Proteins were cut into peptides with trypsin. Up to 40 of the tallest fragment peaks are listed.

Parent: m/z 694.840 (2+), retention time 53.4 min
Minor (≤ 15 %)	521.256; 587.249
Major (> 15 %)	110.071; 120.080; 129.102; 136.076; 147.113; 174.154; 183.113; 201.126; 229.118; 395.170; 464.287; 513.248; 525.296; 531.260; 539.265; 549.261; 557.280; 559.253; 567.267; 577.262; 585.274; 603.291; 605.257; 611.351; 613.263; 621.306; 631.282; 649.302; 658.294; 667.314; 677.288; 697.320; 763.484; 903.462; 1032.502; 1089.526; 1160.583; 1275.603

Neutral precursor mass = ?
The value is 1387.665 Da, the product of (m/z − 1.00728) and 2.

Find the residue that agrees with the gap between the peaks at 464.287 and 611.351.
The interval measures 147.064 and matches phenylalanine (F), residue mass 147.068.

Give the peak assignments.
147.11 y1
464.29 y4
611.35 y5
903.46 y7
1032.50 y8
1089.53 y9
229.12 b2
129.10 y1-H2O
201.13 a2
120.08 immonium F
136.08 immonium Y

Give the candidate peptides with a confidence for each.
IDAGEYEFGFLK 99%